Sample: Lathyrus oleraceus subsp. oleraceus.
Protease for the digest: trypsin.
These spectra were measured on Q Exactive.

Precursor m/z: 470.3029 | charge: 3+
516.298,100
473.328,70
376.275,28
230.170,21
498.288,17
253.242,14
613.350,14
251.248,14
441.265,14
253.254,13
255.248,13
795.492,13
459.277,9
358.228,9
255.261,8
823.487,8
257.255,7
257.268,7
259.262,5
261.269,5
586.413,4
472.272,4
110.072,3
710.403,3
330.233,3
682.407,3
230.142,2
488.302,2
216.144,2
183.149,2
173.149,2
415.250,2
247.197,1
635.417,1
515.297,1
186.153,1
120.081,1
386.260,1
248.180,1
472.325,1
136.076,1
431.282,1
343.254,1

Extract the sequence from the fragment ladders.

Precursor neutral mass is 1407.887 Da (m/z 470.3029, charge state 3+).

Start at 19.018 (water plus a proton) and follow the y series from the C-terminus:
y1 376.275: +357.257 = K(+229.16)
y2 473.328: +97.053 = P
y3 586.413: +113.085 = L/I
Beyond the last y ion, up to the whole peptide (MH+): 822.48 = an unresolved gap

b ions read from the N-terminal end; the starting point is a proton (1.007):
b1 358.228: +357.221 = Q with the terminal +229.16
b2 459.277: +101.049 = T
b3 516.298: +57.021 = G
b4 613.350: +97.052 = P
b5 710.403: +97.053 = P
b6 823.487: +113.084 = L/I
The gap from the last b ion to the whole peptide (MH+, less water) is 567.40, which corresponds to an unresolved gap

(+229.16)-QTGPPILPK(+229.16) is the matched peptide, and its calculated mass is 1407.886 Da. Telling L from I takes more than these masses.

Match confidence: 0.99
Peak annotations:
516.298	b3
473.328	y2
376.275	y1
230.170	tag ion
498.288	b3-H2O
613.350	b4
441.265	b2-H2O
795.492	a6
459.277	b2
358.228	b1
823.487	b6
586.413	y3
710.403	b5
330.233	a1
682.407	a5
488.302	a3
431.282	a2